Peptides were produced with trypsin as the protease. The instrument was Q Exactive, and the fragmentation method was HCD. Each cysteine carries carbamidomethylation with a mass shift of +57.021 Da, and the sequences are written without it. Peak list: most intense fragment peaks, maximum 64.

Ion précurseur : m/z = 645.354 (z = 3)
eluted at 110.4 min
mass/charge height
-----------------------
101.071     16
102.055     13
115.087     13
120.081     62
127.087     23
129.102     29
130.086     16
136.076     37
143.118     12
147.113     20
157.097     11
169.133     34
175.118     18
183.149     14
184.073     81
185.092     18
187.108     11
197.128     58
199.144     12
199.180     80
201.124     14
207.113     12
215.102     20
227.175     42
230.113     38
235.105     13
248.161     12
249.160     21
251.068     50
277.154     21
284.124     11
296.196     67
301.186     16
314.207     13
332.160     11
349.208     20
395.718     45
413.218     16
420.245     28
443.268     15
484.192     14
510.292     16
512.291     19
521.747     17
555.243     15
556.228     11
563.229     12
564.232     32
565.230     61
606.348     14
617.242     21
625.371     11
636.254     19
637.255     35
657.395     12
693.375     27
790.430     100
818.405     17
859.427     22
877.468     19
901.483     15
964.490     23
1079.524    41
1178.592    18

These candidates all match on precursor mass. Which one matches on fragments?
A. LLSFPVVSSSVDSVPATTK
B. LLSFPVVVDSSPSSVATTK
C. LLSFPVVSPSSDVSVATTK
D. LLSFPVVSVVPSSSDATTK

Best fit: B
b and y ions with a match: 8 for A, 15 for B, 9 for C and 8 for D.

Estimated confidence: 0.99
Marked peaks:
ion	m/z
Imm-F	120.081
y1-H2O	129.102
y1-NH3	130.086
y1	147.113
int SP-CO	157.097
int PV-CO	169.133
int SP	185.092
int SV	187.108
int PV	197.128
int VV	199.144
a2	199.180
int LS	201.124
int SF-CO	207.113
int VD	215.102
b2	227.175
int SF	235.105
y2	248.161
b3-H2O	296.196
b3	314.207
int SFP	332.160
y3	349.208
y8 2+	395.718
y4	420.245
b4-H2O	443.268
int PVVVD	510.292
y6	606.348
b6	657.395
y7	693.375
y8	790.430
y9	877.468
y10	964.490
y11	1079.524
y12	1178.592